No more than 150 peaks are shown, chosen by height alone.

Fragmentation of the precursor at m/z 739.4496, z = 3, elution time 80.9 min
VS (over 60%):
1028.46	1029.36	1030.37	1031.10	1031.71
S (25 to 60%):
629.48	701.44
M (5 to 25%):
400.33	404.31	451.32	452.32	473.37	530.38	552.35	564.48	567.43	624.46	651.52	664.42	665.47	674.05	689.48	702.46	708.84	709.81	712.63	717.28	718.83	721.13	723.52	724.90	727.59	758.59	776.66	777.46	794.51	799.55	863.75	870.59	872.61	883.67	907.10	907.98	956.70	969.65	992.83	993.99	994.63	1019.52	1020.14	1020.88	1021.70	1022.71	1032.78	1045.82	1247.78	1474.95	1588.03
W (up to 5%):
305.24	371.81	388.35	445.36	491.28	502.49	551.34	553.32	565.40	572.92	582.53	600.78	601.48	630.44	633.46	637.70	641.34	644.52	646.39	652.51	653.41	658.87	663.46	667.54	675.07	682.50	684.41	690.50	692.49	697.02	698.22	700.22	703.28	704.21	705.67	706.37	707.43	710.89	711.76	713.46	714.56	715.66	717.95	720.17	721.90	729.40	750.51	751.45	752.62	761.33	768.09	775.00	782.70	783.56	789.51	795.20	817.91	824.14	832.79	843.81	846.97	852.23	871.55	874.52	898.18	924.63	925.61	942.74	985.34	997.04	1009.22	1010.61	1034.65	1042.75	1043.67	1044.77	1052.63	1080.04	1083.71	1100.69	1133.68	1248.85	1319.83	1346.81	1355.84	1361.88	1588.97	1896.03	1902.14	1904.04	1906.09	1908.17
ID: [TMTpro]-PAGVLGAVNK[TMTpro]PLSATGR
Match confidence: 0.99
Close rivals: none found
Elemental formula: C86[13C]14H172N24[15N]4O27
Monoisotopic mass: 2215.3298 Da
Share of listed intensity explained: 22%
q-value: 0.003
Source protein: Sister chromatid cohesion protein PDS5 homolog A (PDS5A, Q29RF7)
Residues: 1137-1153
Organism: Homo sapiens
Fragment matches:
ion	m/z
y4	404.31
y5	491.28
y7	701.44
y8	1133.68
y8(2+)	567.43
y9	1247.78
y9(2+)	624.46
y10	1346.81
y10(2+)	674.05
y12	1474.95
y13	1588.03
y13(2+)	794.51
y15(2+)	872.61
b3	530.38
b4	629.48
b6	799.55
b7	870.59
b8	969.65
b9	1083.71
b10(2+)	758.59
b13(2+)	907.10
b16(2+)	1021.70
a2	445.36
b12(2+) or y15-18(2+)	863.75
b4+i	630.44
y7+i	702.46
b7+i	871.55
y9+i	1248.85
y13+i	1588.97

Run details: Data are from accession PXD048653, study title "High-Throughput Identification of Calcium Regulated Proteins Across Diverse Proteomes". Sample species: Homo sapiens. Recorded for this sample: strain: HEK293T; material: cell lysate, soluble fraction after heating; treatment: thermal gradient 42-62 °C (PISA); fraction: 3. Digestion protease: trypsin. Run on Orbitrap Eclipse, fragmented with CID. Fragments were measured at unit resolution, so match them within 0.5 m/z.